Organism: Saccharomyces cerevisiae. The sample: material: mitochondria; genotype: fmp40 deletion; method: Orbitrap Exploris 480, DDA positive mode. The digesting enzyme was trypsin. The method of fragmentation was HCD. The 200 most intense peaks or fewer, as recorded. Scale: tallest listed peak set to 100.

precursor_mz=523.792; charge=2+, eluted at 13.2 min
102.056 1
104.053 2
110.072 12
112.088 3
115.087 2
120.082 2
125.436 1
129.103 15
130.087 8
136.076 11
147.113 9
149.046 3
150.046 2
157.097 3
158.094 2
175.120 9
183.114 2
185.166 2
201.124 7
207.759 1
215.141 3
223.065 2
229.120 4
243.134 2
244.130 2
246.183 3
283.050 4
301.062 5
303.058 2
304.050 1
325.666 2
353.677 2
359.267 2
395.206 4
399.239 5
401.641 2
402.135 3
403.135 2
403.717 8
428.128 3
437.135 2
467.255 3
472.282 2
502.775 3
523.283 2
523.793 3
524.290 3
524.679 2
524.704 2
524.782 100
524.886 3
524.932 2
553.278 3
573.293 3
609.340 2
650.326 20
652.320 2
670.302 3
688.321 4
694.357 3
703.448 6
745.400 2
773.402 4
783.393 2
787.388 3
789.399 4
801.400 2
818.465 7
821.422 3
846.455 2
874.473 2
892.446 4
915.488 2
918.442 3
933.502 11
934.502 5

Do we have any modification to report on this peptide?
No modifications to list.

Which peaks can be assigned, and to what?
- 129.103: y1-H2O+
- 130.087: y1-NH3+
- 147.113: y1+
- 201.124: a2+
- 229.120: b2+
- 246.183: y2+
- 359.267: y3+
- 467.255: y8++
- 523.793: p++
- 524.290: p++ isotope
- 670.302: b6-H2O+
- 688.321: b6+
- 703.448: y6+
- 783.393: b7-H2O+
- 801.400: b7+
- 818.465: y7+
- 915.488: y8-H2O+
- 933.502: y8+
- 934.502: y8+ isotope

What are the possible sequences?
1. LDDTDKLVK, 0.99